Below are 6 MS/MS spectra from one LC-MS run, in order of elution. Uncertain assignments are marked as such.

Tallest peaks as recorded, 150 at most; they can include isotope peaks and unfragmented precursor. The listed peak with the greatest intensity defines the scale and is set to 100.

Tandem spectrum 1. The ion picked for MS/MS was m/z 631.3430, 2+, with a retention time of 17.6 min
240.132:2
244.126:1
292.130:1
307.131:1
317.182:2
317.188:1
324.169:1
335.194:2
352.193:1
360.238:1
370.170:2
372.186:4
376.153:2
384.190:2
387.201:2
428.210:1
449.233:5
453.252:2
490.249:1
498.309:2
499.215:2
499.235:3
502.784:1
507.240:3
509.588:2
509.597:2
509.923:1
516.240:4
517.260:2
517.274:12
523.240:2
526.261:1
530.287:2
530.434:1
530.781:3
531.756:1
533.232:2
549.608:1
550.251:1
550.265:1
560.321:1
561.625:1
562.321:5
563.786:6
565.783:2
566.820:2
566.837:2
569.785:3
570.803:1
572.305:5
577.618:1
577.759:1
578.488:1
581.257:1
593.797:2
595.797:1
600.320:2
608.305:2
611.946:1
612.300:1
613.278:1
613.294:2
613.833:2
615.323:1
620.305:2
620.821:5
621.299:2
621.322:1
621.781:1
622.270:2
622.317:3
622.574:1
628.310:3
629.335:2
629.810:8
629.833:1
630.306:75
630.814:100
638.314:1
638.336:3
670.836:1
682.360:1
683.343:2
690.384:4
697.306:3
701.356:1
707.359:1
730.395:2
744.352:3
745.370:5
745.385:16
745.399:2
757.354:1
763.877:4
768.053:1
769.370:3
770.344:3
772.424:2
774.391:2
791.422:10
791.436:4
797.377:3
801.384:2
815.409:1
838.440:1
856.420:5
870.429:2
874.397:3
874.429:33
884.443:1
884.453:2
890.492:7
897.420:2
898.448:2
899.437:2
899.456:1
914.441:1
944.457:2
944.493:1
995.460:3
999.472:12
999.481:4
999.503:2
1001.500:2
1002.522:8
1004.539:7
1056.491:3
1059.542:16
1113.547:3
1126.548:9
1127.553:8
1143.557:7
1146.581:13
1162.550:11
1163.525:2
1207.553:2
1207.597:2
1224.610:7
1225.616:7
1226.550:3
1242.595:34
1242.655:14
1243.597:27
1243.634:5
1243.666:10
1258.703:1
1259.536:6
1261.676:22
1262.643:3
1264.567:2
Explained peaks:
- b2-H2O, 240.13
- y3-H2O, 317.18
- y3, 335.19
- b3, 372.19
- y4, 449.23
- b4-H2O, 453.25
- y5, 562.32
- y10(2+), 566.82
- b5, 572.31
- b6-H2O, 682.36
- b6-NH3, 683.34
- y6, 690.38
- y7-NH3, 774.39
- y7, 791.42
- y8, 890.49
- y9, 1004.54
- precursor, 1261.68
ID: EKNVTQINTSK, 0.90
Likely co-fragmented peptide: NSGKEIDEVNR, charge 2, m/z 630.82; its peaks: b4 387.20, b5 516.24, y4 517.27, b7 744.35, y6 745.39, y7 874.43, y8 1002.52, y9 1059.54, y10 1146.58

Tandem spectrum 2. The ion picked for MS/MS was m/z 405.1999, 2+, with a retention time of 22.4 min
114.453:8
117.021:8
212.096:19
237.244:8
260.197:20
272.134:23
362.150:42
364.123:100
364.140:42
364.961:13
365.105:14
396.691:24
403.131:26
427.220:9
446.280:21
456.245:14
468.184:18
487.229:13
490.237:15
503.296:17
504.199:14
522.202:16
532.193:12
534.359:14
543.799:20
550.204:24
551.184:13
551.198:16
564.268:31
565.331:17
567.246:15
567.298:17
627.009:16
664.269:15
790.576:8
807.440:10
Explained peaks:
- b3, 364.12
- y4, 446.28
ID: M[Oxidation]ESNGKK, 0.50

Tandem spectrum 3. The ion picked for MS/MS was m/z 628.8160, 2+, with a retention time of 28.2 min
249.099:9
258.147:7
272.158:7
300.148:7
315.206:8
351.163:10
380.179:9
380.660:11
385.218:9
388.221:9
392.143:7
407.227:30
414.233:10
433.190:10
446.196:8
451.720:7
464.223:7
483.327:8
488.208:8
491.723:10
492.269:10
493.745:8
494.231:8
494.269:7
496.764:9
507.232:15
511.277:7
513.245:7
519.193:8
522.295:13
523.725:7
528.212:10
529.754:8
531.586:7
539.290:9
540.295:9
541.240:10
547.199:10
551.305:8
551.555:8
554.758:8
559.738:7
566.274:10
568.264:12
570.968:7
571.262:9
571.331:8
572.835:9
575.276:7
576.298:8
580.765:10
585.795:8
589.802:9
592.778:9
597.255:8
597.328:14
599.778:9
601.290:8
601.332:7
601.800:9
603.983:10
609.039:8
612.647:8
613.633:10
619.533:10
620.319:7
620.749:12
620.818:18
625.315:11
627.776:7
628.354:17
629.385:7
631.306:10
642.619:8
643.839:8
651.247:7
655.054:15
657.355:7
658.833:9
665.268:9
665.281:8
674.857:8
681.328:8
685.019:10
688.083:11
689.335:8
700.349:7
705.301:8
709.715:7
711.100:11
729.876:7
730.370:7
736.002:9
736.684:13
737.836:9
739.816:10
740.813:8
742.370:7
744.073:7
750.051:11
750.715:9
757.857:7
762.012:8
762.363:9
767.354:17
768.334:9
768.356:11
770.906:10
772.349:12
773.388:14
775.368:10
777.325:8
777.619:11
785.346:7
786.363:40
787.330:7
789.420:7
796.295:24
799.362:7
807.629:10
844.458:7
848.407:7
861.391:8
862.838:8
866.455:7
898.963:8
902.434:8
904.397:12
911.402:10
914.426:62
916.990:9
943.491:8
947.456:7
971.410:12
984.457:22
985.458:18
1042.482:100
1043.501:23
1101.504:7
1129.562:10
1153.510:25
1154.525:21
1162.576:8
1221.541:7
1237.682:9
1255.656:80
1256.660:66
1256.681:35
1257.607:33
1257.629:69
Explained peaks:
- b3, 272.16
- y3, 407.23
- y4, 494.27
- y6, 786.36
- y8, 914.43
- b10, 947.46
- y10, 1042.48
ID: TLGAGAYESPYK, 0.90

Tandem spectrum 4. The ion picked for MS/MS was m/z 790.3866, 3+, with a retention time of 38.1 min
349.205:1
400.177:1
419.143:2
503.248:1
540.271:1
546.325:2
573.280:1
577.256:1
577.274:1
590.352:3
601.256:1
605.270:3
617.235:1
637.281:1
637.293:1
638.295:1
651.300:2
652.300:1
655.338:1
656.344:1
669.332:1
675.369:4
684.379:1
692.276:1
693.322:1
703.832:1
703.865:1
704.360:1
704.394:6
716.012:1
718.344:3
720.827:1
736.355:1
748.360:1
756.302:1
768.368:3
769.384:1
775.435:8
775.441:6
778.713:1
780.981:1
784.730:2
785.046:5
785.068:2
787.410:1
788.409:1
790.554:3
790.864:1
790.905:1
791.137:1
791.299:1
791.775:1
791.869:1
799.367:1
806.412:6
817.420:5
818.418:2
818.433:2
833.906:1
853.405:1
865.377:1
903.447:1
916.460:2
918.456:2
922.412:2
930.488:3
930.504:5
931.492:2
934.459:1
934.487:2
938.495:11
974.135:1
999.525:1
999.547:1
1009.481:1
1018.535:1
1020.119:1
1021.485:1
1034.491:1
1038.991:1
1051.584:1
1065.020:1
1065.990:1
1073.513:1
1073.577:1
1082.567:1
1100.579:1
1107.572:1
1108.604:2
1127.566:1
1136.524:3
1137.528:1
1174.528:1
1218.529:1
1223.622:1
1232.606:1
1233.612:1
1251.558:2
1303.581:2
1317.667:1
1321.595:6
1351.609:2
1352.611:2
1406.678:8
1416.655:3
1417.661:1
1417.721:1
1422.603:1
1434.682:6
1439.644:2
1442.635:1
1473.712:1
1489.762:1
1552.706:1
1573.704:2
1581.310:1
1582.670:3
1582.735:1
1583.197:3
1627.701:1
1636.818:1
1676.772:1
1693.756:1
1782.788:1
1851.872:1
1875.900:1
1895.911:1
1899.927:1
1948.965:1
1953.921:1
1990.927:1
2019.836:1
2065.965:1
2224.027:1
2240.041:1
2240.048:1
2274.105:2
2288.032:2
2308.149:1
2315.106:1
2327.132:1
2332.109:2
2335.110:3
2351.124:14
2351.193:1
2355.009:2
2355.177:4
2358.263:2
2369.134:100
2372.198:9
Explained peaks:
- y5, 546.33
- a6, 577.27
- b6, 605.27
- y6, 675.37
- b14(2+), 718.34
- y7, 806.41
- b8, 817.42
- b8 13C, 818.42
- y8-H2O, 916.46
- b9, 930.50
- y8, 934.46
- b10-H2O, 999.53
- y9, 1021.49
- b11-H2O, 1100.58
- y10, 1136.52
- y10 13C, 1137.53
- y11, 1251.56
- y13-NH3, 1422.60
- y13, 1439.64
- y14, 1552.71
- b16-H2O, 1676.77
- y21-H2O, 2240.05
- precursor, 2369.13
ID: [Gln->pyro-Glu]-QLGADHVIISTDDSQMEDVKGK, 0.90

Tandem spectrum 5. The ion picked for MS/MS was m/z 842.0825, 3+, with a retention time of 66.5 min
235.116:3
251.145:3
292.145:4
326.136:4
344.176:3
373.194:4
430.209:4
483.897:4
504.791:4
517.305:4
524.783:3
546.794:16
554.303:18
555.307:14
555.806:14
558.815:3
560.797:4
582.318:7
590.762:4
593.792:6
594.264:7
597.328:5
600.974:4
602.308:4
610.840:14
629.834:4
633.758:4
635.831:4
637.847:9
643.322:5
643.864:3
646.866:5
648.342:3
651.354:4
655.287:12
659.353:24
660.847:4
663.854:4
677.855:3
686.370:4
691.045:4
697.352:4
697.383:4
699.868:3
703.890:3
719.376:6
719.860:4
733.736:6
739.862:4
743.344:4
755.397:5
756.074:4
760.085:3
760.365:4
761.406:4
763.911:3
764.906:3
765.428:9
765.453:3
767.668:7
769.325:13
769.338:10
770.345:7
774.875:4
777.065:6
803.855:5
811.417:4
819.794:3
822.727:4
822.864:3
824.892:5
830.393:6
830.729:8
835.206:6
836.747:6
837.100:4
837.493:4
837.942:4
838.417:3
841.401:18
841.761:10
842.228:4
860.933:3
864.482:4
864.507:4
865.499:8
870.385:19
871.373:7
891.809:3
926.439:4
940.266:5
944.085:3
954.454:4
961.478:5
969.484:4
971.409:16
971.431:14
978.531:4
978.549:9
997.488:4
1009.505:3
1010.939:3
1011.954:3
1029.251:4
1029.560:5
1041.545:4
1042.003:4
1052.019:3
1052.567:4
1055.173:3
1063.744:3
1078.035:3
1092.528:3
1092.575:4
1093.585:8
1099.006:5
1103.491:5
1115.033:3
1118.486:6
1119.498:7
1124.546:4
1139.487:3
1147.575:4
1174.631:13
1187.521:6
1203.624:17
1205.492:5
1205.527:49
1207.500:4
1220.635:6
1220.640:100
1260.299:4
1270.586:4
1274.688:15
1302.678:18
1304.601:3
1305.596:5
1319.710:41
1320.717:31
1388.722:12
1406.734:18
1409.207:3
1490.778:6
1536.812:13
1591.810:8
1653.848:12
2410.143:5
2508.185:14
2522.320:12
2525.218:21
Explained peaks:
- b11(2+), 546.79
- y10-H2O(2+), 594.26
- b12-NH3(2+), 602.31
- b7-H2O, 648.34
- b13-H2O(2+), 651.35
- y5, 655.29
- b8, 765.43
- y6, 769.33
- b9, 864.48
- y7, 870.39
- y8, 971.43
- b10, 978.53
- b11, 1092.58
- y9, 1118.49
- y9 13C, 1119.50
- y10-H2O, 1187.52
- b12-NH3, 1203.62
- y10, 1205.53
- b12, 1220.64
- b13-NH3, 1302.68
- y11, 1304.60
- y11 13C, 1305.60
- b13, 1319.71
- b13 13C, 1320.72
- b14-H2O, 1388.72
- b14, 1406.73
- b15-NH3, 1536.81
ID: TGGTVHIVVNNQVSFTTNYMDAR, 0.99

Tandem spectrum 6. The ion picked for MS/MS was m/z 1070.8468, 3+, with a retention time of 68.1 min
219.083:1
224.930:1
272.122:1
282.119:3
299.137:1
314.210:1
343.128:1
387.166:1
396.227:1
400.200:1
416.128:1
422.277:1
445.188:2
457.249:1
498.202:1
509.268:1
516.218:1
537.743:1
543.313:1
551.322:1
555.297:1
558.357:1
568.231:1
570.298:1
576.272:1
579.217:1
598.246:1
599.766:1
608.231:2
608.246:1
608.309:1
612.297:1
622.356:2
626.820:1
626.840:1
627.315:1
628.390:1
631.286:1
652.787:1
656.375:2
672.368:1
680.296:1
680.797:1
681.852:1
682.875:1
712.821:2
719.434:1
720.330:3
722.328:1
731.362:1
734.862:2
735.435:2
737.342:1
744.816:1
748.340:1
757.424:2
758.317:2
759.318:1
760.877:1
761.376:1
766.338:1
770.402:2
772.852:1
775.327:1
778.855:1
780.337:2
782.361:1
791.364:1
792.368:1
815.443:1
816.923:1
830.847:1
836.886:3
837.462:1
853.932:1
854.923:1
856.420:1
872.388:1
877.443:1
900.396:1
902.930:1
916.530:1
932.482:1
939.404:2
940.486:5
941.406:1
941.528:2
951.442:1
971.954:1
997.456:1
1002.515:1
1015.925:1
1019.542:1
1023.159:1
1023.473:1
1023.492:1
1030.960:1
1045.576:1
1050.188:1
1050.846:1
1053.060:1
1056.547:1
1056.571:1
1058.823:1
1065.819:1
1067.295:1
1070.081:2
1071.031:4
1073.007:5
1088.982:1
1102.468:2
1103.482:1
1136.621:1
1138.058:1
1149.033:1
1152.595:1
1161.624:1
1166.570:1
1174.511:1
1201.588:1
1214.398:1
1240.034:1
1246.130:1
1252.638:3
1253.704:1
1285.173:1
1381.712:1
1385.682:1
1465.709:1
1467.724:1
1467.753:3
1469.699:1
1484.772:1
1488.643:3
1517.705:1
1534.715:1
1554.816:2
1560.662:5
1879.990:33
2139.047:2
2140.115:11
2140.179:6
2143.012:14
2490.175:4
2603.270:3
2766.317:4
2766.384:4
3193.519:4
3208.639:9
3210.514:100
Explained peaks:
- b3, 282.12
- y3, 422.28
- b4, 445.19
- y4, 551.32
- b5, 608.25
- y5, 622.36
- y11(2+), 626.82
- b11(2+), 680.30
- b11(2+) 13C, 680.80
- y12-H2O(2+), 681.85
- y6, 735.44
- b12(2+), 744.82
- y14-H2O(2+), 760.88
- y14-NH3(2+), 761.38
- b13(2+), 780.34
- b14(2+), 836.89
- b15(2+), 872.39
- b8, 939.40
- b9, 1102.47
- y21-NH3(2+), 1201.59
- y11, 1252.64
- y13, 1467.75
- b12, 1488.64
- y22, 2490.18
- y23, 2603.27
- y24, 2766.32
- precursor, 3210.51
ID: GSHYYLAM[Oxidation]YWAEALASQTADTEIAEKFK, 0.90

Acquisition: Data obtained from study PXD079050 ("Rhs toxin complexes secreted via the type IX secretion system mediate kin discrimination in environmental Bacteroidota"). The specimen is from Chryseobacterium nematophagum. Recorded for this sample: material: culture supernatant (secreted proteins); time: overnight culture; extract: TCA precipitation. Cleavage enzyme: trypsin. The experiment used timsTOF HT as its mass spectrometer.